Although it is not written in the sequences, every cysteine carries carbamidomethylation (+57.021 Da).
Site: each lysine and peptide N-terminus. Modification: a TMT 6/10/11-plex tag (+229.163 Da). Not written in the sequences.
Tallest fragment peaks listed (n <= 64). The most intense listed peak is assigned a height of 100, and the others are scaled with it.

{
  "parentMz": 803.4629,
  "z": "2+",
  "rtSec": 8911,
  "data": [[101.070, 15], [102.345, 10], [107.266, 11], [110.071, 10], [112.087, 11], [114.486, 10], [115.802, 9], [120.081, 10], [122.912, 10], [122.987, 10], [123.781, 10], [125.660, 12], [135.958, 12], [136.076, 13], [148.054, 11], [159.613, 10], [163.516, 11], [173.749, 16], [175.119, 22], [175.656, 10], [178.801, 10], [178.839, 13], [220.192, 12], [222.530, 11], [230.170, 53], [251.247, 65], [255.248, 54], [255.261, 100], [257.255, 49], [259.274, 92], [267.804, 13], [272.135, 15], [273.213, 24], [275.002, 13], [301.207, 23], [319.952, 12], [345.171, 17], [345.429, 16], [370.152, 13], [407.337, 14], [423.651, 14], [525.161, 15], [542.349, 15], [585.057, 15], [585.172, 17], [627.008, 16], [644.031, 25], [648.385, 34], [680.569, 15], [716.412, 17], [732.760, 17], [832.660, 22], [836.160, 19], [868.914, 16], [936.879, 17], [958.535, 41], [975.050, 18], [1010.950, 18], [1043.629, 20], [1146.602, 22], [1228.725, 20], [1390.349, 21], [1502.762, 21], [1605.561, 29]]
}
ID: ALQSSLEIFVNR
Probability: 0.90
Modified residues: only the fixed ones
Formula: C69[13C]4H121N18[15N]O21
Mass error: +1.5 ppm
Share of listed intensity explained: 21%
Backbone bonds with an ion: 5 of 11
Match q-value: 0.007
Protein: Hepatocyte growth factor-regulated tyrosine kinase substrate (MGAL_10B052644, A0A8B6F6I4)
Protein positions: 388-399
Organism: Mytilus galloprovincialis
Observed mass: 1604.911 Da
Stretches of unproven order: L2-Q3, L6-E7, I8-N11
Ion assignments:
175.119: y1
648.385: y5
301.207: b1
542.349: b3
716.412: b5
958.535: b7
272.135: y2-NH3
273.213: a1
101.070: immonium Q
112.087: immonium R-NH3
120.081: immonium F
230.170: cleaved tag

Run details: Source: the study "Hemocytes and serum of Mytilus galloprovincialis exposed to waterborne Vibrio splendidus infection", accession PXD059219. Organism of origin: Mytilus galloprovincialis. Sample conditions: run type: fraction series; material: hemocytes; tmt mix: 5 control and 5 Vibrio splendidus infected pools; fraction: high pH fraction 7. Cleavage enzyme: trypsin. Source instrument: LTQ Orbitrap Elite.